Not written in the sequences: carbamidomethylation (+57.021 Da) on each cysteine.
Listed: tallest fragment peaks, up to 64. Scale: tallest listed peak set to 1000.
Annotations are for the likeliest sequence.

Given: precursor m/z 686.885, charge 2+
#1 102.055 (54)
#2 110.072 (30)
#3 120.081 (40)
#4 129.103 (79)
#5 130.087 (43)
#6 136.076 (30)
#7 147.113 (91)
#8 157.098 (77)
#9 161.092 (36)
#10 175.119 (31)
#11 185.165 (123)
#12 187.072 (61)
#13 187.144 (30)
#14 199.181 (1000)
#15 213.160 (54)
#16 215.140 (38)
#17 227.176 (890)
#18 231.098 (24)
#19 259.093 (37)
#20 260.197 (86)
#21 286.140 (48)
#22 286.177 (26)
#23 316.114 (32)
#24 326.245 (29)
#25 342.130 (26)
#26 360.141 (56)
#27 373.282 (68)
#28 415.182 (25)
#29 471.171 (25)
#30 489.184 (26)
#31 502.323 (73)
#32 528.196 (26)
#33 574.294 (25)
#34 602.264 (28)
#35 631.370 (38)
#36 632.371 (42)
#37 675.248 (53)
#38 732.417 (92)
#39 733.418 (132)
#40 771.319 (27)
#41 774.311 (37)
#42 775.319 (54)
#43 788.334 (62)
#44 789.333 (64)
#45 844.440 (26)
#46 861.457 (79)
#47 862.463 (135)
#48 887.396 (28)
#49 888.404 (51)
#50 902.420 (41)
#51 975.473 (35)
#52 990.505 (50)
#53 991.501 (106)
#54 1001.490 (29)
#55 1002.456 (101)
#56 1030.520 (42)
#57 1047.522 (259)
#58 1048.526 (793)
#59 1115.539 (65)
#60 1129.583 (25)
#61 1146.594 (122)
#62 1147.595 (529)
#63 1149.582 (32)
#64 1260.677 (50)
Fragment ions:
y1	147.113
y2	260.197
y3	373.282
y4	502.323
y5	631.370
y6	732.417
y7	861.457
y8	990.505
y9	1047.522
y10	1146.594
b2	227.176
b3	326.245
y1-18	129.103
y1-17	130.087
a2	199.181
internal VG	157.098
internal LV-28	185.165
internal GE	187.072
internal LV	213.160
internal ET	231.098
internal EE	259.093
internal VGE	286.140
internal GEE	316.114
internal EET-18	342.130
internal EET	360.141
internal VGEE	415.182
internal EETE	489.184
imm E	102.055
Sequences that fit:
  LLVGEETEEILK, probability 99%
Modified residues: none | Molecular formula: C61H105N13O22 | Calculated monoisotopic mass: 1371.7497 Da | Explained intensity: 55% | Bonds covered: 10 of 11 | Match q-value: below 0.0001 | Stretches of unproven order: none

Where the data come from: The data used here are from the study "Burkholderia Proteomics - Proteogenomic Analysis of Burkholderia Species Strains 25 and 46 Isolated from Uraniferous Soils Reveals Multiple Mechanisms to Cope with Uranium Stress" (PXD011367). Taxon: Burkholderia sp. H5.7(2011). Sample conditions: strain: SRS-46; genome: SAMN08567954; material: cells; treatment: untreated (no uranium); dose: 0 µM uranium; time: 1 day; medium: 4 M medium with 0.04% yeast extract. The digestion used trypsin. The experiment used Q Exactive as its mass spectrometer.